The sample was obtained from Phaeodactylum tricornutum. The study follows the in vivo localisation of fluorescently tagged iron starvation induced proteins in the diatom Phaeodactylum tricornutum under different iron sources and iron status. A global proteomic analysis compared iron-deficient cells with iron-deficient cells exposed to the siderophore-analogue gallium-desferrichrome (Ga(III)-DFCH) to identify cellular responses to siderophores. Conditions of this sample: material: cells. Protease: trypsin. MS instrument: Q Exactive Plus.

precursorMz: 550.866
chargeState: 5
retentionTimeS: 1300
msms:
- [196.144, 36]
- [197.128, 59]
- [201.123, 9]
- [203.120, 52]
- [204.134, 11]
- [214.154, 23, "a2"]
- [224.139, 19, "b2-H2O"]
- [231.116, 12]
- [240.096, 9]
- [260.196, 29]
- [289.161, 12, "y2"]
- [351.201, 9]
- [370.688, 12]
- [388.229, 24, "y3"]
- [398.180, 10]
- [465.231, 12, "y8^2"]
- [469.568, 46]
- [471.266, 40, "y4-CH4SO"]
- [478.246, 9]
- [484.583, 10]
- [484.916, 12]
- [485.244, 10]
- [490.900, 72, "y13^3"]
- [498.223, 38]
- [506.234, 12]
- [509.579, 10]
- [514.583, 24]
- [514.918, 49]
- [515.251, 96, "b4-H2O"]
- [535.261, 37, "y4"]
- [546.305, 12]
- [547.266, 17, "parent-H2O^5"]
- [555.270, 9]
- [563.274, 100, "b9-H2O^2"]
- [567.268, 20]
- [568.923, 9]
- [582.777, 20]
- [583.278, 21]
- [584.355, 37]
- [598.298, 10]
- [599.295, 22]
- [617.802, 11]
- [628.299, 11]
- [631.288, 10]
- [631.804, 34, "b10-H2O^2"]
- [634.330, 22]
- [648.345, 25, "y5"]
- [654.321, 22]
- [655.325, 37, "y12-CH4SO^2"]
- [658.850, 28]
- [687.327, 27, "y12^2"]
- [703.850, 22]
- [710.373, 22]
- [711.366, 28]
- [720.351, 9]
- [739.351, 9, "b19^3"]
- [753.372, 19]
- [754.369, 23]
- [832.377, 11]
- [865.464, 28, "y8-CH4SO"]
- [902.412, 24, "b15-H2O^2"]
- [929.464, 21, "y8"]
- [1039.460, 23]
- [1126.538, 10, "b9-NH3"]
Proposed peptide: QLYQQNRPDHPGC[+57.0215]QVSGHLM[+15.9949]VNR (strong)
Monoisotopic mass: 2749.2925 Da
Intensity explained: 43%
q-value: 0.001
Organism: Phaeodactylum tricornutum
Observed mass: 2749.294 Da
Order taken from the database: Q1-H10, G12-V15, S16-H18, N22-R23